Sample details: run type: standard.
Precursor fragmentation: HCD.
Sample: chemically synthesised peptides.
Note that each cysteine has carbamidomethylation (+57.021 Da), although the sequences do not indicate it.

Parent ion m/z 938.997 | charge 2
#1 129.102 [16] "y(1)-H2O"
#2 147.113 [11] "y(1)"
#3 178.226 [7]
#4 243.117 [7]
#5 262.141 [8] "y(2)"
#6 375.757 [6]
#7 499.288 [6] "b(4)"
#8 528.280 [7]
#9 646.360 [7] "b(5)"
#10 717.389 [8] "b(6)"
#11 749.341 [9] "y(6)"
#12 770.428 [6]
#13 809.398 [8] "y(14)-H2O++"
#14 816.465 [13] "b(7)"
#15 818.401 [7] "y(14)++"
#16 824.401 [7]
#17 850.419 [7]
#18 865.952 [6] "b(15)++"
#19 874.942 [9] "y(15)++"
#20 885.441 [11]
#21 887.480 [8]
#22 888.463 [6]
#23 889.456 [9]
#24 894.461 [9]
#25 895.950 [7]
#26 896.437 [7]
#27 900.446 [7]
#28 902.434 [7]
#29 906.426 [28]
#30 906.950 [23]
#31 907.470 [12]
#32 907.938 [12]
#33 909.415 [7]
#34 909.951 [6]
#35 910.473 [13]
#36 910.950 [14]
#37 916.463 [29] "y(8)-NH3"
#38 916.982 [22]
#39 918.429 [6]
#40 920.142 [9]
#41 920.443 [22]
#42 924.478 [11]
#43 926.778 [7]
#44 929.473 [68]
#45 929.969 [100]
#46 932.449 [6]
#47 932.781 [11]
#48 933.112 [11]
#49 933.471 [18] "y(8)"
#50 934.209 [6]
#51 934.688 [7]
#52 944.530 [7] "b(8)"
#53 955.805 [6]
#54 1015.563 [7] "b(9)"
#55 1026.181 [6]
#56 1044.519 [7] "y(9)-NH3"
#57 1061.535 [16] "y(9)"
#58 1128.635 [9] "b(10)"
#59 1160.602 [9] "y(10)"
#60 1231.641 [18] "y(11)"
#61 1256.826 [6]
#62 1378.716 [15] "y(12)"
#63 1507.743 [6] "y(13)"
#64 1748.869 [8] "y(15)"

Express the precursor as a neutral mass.
Multiplying (m/z − 1.00728) by 2 gives a neutral mass of 1875.979 Da.

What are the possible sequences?
KLQEFAVQALMNLEDK (confident)